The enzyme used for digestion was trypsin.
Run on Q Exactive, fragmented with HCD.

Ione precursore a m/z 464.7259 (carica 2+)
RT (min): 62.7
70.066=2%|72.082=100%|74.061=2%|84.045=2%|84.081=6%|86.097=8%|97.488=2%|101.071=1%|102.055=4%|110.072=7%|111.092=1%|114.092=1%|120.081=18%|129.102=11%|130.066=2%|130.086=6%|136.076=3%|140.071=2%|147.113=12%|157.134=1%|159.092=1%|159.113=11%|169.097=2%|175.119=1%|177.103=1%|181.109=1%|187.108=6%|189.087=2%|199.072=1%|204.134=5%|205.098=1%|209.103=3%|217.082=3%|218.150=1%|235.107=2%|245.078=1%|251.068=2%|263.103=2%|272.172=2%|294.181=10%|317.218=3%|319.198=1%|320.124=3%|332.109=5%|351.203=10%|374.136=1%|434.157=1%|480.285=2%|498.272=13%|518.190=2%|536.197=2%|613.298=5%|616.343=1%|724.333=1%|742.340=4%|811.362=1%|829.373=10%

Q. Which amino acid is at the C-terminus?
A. The residue is lysine (K).

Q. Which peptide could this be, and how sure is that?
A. VSEDFGFK
Match confidence: near certain
Also possible: none close

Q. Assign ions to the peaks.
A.
y1+: 147.113
y2+: 294.181
y3+: 351.203
y4+: 498.272
y5+: 613.298
y6+: 742.340
y7+: 829.373
b2+: 187.108
y1-H2O+: 129.102
y1-NH3+: 130.086
y6-H2O+: 724.333
y7-H2O+: 811.362
b2-H2O+: 169.097
a2+: 159.113
FG-CO internal: 177.103
SE-CO internal: 189.087
SE-H2O internal: 199.072
FG internal: 205.098
SE internal: 217.082
DF-CO internal: 235.107
ED internal: 245.078
DF internal: 263.103
DFG internal: 320.124
SED internal: 332.109
immonium V: 72.082
immonium E-H2O: 84.045
immonium K-NH3: 84.081
immonium E: 102.055
immonium F: 120.081